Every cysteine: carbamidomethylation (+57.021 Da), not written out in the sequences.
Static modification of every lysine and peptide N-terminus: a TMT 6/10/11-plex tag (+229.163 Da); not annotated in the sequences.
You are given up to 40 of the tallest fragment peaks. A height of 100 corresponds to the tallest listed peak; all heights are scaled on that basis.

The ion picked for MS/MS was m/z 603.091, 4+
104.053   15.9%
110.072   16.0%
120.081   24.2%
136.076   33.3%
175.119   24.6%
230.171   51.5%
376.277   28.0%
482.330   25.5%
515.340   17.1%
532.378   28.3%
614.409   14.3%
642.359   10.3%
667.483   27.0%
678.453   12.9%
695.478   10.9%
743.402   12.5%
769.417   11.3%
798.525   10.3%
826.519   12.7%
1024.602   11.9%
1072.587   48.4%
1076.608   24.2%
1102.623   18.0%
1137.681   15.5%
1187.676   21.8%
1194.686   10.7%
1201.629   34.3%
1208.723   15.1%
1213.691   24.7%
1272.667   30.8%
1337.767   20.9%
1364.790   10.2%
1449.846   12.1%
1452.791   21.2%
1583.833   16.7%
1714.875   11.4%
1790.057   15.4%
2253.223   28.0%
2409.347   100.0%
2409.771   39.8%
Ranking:
- RLPVMMDEALSYLEKR: very strong
Modifications: only the fixed ones
Explained intensity: 63%
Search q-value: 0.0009
Taxon: Homo sapiens
Measured neutral mass: 2408.335 Da
Fragment annotation: imm. M = 104.053 | imm. Y = 136.076 | y1 = 175.119 | whole tag = 230.171 | b2-NH3 = 482.330 | y2 = 532.378 | a4 = 667.483 | b4-NH3 = 678.453 | b4 = 695.478 | a5 = 798.525 | b5 = 826.519 | y6 = 1024.602 | b7 = 1072.587 | y7 = 1137.681 | b8 = 1201.629 | y8 = 1208.723 | b9 = 1272.667 | y9 = 1337.767 | y10 = 1452.791 | y11 = 1583.833 | y12 = 1714.875 | precursor = 2409.347

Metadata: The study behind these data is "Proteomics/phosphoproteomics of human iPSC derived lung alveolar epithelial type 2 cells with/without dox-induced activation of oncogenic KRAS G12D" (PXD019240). Material from Homo sapiens was analysed. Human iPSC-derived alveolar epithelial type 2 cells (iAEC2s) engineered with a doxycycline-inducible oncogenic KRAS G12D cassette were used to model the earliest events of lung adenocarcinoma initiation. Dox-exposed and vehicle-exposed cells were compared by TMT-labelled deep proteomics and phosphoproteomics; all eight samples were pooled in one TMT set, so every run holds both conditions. Experimental condition: strain: iPSC line with NKX2-1 GFP and SFTPC tdTomato reporters; material: iPSC-derived alveolar epithelial type 2 cells; genotype: doxycycline-inducible KRAS G12D in AAVS1; extract: whole proteome; tmt mix: doxycycline vs vehicle. For digestion, trypsin was used. Measured on Q Exactive HF-X. Processing: isotope clusters collapsed and converted to charge 1; other peaks left as measured.